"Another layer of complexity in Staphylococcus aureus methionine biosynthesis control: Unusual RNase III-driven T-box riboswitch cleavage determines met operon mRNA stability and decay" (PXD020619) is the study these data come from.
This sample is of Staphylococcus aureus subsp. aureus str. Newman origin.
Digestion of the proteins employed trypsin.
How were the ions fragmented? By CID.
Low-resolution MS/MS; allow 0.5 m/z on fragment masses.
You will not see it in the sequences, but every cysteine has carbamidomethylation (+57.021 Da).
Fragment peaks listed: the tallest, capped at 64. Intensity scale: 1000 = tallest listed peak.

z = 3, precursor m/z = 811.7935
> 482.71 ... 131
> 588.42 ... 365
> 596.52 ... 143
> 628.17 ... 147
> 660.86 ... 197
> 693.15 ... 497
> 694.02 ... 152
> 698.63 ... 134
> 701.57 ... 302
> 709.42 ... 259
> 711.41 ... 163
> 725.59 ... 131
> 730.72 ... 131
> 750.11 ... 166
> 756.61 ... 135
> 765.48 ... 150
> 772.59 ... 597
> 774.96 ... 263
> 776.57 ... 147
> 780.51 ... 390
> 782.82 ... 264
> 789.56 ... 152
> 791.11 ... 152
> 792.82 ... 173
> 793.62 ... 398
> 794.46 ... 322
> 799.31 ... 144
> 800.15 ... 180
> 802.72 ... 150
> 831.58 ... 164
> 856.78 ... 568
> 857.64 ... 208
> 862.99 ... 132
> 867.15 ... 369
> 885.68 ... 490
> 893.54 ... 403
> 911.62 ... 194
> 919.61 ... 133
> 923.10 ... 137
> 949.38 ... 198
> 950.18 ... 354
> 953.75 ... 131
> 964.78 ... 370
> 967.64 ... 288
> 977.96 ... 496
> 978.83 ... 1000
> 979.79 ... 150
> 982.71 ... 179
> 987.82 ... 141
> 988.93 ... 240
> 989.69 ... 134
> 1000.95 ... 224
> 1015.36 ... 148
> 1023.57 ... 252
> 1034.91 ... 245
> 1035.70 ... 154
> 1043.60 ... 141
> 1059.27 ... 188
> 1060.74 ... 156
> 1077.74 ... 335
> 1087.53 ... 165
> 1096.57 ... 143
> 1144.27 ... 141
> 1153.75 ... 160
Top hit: [+26.0157]-VVQDQIALAINEEVLALEAAGIK [30%]
Measured neutral mass: 2432.359 Da
Fragment assignments: 588.42 y6; 596.52 b11++ or b5; 701.57 y7; 709.42 b6; 725.59 b13++; 772.59 y8; 774.96 b14++; 780.51 b7; 831.58 b15++; 867.15 b16++; 885.68 y9; 893.54 b8; 919.61 y18++; 964.78 b9; 967.64 y10-NH3; 1023.57 b19++; 1059.27 b20++; 1060.74 b10-NH3; 1077.74 b10; 1144.27 b22++